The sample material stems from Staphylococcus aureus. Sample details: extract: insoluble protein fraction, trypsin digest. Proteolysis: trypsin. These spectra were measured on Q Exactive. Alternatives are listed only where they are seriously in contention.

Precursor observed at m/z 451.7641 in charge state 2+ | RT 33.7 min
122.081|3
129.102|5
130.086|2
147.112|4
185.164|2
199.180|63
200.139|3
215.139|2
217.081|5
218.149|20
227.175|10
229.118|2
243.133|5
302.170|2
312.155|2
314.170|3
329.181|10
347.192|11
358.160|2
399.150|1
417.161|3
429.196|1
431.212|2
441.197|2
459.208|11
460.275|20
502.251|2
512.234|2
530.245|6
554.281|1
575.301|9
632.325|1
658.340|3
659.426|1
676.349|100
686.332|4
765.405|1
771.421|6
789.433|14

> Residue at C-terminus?
Lysine (K)

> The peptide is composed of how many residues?
It has 8 residues.

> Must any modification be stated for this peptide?
Nope.

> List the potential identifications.
  LITDIEAK, 99%

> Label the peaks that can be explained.
y6 676.349 | a2 199.180 | y2 218.149 | y4 460.275 | y7 789.433 | int TDIE 459.208 | y3 347.192 | y3-H2O 329.181 | b2 227.175 | y5 575.301 | y7-H2O 771.421 | int IE 243.133 | int TD 217.081 | y1-H2O 129.102 | y1 147.112 | int IEA 314.170 | y6-H2O 658.340 | y2-H2O 200.139 | int DIE 358.160 | int IT 215.139 | y1-NH3 130.086 | int DI 229.118 | int DIEA 429.196

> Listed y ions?
y1, y2, y3, y4, y5, y6 and y7.

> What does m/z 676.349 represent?
The peak at m/z 676.349 is assigned to y6, which represents the last 6 residues (TDIEAK), charge 1+.